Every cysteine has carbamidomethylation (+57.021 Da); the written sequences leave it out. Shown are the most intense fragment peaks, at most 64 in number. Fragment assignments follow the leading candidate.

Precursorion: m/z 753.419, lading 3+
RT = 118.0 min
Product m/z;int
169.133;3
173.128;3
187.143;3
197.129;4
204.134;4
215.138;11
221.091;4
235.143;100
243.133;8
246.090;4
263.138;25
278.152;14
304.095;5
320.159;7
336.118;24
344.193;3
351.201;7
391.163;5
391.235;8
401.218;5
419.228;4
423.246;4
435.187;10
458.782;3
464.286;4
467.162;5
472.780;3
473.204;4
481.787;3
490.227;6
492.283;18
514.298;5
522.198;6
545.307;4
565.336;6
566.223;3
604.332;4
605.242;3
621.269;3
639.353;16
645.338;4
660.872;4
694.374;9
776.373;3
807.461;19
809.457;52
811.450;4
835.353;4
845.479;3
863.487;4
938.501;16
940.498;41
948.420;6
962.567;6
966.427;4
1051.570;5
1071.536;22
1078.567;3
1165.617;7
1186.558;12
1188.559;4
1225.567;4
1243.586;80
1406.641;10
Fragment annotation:
* 204.134 = y2 +GK
* 351.201 = y3 +F
* 464.286 = y4 +L
* 565.336 = y5 +T
* 694.374 = y6 +E
* 807.461 = y7 +L
* 938.501 = y8 +M
* 1051.570 = y9 +L
* 1165.617 = y10 +N
* 243.133 = b2 +EL
* 863.487 = b7
* 962.567 = b8 +V
* 481.787 = b8++
* 604.332 = b10++ +MN
* 660.872 = b11++ +L
* 845.479 = b7-H2O
* 423.246 = b7-H2O++
* 472.780 = b8-H2O++
* 215.138 = a2
Candidates: {"ELLKHELVMNLMLETLFGK": "high, 90%"}
Formula: C103H172N24O28S2
Calculated mass: 2257.2214 Da
Share of listed intensity explained: 19%
Bond coverage: 12 of 18
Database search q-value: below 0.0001
Measured neutral mass: 2257.235 Da
Residues whose order the peaks leave open: E1-L2, L3-L7, G18-K19
Probably mixed in: VYGDMMGLFTIMK (2+), giving b2 263.138, y2 278.152, b3 320.159, y3 391.235, b4 435.187, y4 492.283, b5 566.223, y5 639.353, y7 809.457, y8 940.498, y9 1071.536, y10 1186.558, y11 1243.586, y12 1406.641

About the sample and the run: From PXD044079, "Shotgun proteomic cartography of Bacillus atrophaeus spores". Sample species: Bacillus atrophaeus ATCC 9372. The sample: strain: ATCC 9372; material: spores; extract: SDS-PAGE single band, trypsin digest. For digestion, trypsin was used. Instrument used: Q Exactive HF.